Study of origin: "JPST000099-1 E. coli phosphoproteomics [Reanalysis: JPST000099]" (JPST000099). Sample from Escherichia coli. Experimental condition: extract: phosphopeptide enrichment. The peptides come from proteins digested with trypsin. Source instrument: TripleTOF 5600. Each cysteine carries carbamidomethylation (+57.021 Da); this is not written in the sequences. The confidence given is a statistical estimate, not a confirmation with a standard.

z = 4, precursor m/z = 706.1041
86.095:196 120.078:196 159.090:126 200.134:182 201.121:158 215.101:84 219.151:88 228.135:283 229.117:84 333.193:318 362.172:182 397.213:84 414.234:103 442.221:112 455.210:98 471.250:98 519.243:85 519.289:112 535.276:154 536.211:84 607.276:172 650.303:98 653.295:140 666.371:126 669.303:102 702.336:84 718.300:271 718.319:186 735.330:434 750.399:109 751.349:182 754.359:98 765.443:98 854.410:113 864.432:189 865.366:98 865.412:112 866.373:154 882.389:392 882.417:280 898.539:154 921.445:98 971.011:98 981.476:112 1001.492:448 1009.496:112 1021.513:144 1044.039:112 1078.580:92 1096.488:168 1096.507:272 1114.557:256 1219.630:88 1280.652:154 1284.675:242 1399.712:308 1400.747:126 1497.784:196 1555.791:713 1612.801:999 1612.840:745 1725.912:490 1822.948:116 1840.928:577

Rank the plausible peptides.
* NLTDYGAFVDLGGVDGLLHITDMAWK (confidence 99%)

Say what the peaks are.
86.095 → immonium L/I
120.078 → immonium F
159.090 → immonium W
228.135 → b2
333.193 → y2
362.172 → internal FVD
535.276 → y4
607.276 → b5
650.303 → y5
718.300 → b7-NH3
735.330 → b7
751.349 → y6
854.410 → a8
864.432 → y7
865.366 → b8-NH3
865.412 → y24(3+)
882.389 → b8
981.476 → b9
1001.492 → y8
1044.039 → y19(2+)
1096.488 → b10
1114.557 → y9
1284.675 → y11
1399.712 → y12
1555.791 → y14
1612.801 → y15
1725.912 → y16
1822.948 → y17-H2O
1840.928 → y17

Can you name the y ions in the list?
y2, y4, y5, y6, y7, y8, y9, y11, y12, y14, y15, y16, y17, y19 and y24.

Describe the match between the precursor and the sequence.
The error is +2.8 ppm, given a calculated m/z of 706.1021.

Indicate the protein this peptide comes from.
Small ribosomal subunit protein bS1 (rpsA, P0AG69), residues 201 to 226.